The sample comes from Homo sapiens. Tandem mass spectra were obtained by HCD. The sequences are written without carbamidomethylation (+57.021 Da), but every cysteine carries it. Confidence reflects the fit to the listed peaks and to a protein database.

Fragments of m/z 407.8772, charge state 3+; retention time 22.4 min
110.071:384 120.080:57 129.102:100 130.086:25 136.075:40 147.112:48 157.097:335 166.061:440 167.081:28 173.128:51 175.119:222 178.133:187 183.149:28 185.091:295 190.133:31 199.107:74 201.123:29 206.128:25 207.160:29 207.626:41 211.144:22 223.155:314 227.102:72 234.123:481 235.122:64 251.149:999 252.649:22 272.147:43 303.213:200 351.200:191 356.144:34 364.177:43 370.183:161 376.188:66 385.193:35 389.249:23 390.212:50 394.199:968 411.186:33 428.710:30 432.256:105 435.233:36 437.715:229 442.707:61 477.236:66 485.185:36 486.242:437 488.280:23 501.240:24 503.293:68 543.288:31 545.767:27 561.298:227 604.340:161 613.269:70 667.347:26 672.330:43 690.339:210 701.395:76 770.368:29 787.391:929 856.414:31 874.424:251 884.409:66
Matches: {"LHPSPEEEKR": 0.99}
PTMs: none | Calculated monoisotopic mass: 1220.6149 Da | Explained intensity: 73% | Protein: Small ribosomal subunit protein eS27 (RPS27, P42677) | Location: 8-17 | Order not shown by the fragments: none
Peak annotations: 110.071 imm H | 157.097 int(PS-CO) | 167.081 int(PS-H2O) | 175.119 y1 | 185.091 int(PS) | 199.107 int(PE-CO) | 207.626 y3-H2O^2+ | 223.155 a2 | 227.102 int(PE) | 251.149 b2 | 272.147 y4-H2O^2+ | 303.213 y2 | 356.144 int(PEE) | 370.183 y9^3+ | 385.193 y6-H2O^2+ | 394.199 y6^2+ | 411.186 int(PSPE) | 428.710 y7-H2O^2+ | 432.256 y3 | 435.233 b4 | 437.715 y7^2+ | 477.236 y8-H2O^2+ | 485.185 int(PEEE) | 486.242 y8^2+ | 543.288 y4-H2O | 545.767 y9-H2O^2+ | 561.298 y4 | 672.330 y5-H2O | 690.339 y5 | 770.368 y6-NH3 | 787.391 y6 | 856.414 y7-H2O | 874.424 y7